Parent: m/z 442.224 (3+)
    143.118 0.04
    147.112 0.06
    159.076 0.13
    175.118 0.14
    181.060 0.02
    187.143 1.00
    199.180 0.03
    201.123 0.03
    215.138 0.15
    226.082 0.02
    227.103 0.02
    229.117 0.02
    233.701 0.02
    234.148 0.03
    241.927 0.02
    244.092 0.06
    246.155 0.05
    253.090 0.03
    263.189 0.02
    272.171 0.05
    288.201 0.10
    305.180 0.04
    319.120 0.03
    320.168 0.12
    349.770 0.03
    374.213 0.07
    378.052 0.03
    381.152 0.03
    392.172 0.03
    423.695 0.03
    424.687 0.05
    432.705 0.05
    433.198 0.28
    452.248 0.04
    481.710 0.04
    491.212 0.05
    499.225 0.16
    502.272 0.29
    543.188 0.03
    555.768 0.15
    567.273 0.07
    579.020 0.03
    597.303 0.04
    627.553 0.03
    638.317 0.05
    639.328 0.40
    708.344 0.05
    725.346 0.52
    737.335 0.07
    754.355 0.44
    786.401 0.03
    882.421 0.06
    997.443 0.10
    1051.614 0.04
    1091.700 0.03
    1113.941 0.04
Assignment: TLIDQN[+0.9840]HQQAR
Certainty: 0.99
Alternative assignments: n/a
Modifications: deamidation on N6 | Formula: C54H89N19O20 | Intensity explained: 65% | Bond coverage: 9 of 10 | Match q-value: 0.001 | Order not fixed by the main ion series: T1-L2
Identified fragments:
    143.118 0.04 "unknown"
    147.112 0.06 "unknown"
    159.076 0.13 "unknown"
    175.118 0.14 "y1"
    181.060 0.02 "unknown"
    187.143 1.00 "a2"
    199.180 0.03 "unknown"
    201.123 0.03 "ID-28 internal"
    215.138 0.15 "b2"
    226.082 0.02 "unknown"
    227.103 0.02 "unknown"
    229.117 0.02 "ID internal"
    233.701 0.02 "unknown"
    234.148 0.03 "unknown"
    241.927 0.02 "unknown"
    244.092 0.06 "DQ internal"
    246.155 0.05 "y2"
    253.090 0.03 "N[+0.9840]H internal"
    263.189 0.02 "unknown"
    272.171 0.05 "unknown"
    288.201 0.10 "unknown"
    305.180 0.04 "unknown"
    319.120 0.03 "unknown"
    320.168 0.12 "y5^2+"
    349.770 0.03 "unknown"
    374.213 0.07 "y3"
    378.052 0.03 "unknown"
    381.152 0.03 "QN[+0.9840]H internal"
    392.172 0.03 "unknown"
    423.695 0.03 "unknown"
    424.687 0.05 "unknown"
    432.705 0.05 "unknown"
    433.198 0.28 "y7-17^2+"
    452.248 0.04 "unknown"
    481.710 0.04 "unknown"
    491.212 0.05 "unknown"
    499.225 0.16 "y8^2+"
    502.272 0.29 "y4"
    543.188 0.03 "unknown"
    555.768 0.15 "y9^2+"
    567.273 0.07 "unknown"
    579.020 0.03 "unknown"
    597.303 0.04 "unknown"
    627.553 0.03 "unknown"
    638.317 0.05 "unknown"
    639.328 0.40 "y5"
    708.344 0.05 "unknown"
    725.346 0.52 "unknown"
    737.335 0.07 "y6-17"
    754.355 0.44 "y6"
    786.401 0.03 "unknown"
    882.421 0.06 "y7"
    997.443 0.10 "y8"
    1051.614 0.04 "unknown"
    1091.700 0.03 "unknown"
    1113.941 0.04 "unknown"

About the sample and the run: The material is from Arabidopsis thaliana. Digestion protease: trypsin.